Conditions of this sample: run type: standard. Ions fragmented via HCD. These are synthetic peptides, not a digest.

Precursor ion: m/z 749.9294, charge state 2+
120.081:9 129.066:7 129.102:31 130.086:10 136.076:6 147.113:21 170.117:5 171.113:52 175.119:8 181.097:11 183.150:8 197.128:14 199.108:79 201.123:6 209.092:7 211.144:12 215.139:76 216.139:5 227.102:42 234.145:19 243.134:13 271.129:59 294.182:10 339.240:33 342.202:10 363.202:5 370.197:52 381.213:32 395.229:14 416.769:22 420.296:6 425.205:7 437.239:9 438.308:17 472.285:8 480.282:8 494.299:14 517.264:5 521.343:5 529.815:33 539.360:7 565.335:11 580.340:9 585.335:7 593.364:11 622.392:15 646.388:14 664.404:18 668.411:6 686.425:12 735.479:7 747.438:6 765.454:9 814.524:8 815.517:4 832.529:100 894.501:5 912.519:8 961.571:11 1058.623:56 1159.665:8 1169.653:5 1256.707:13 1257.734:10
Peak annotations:
147.11	y1
294.18	y2
395.23	y3
494.30	y4
622.39	y5
735.48	y6
832.53	y7
416.77	y7++
961.57	y8
1058.62	y9
529.82	y9++
1159.67	y10
580.34	y10++
243.13	b2
129.10	y1-H2O
130.09	y1-NH3
814.52	y7-H2O
472.29	y8-H2O++
215.14	a2
171.11	internal PT-CO
181.10	internal PT-H2O
183.15	internal IP-CO
199.11	internal PT
201.12	internal VT
209.09	internal PE-H2O
211.14	internal IP
227.10	internal PE
339.24	internal PLK
425.21	internal PTPE
437.24	internal PEPL
438.31	internal PLKV
565.34	internal PEPLK
664.40	internal PEPLKV
686.43	internal PLKVTF
120.08	imm. F
Call: EIPTPEPLKVTFK (0.99)
Modified residues: none
Molecular formula: C71H115N15O20
Calculated mass: 1497.8443 Da
Precursor error: -0.0 ppm
Order taken from the database: E1-I2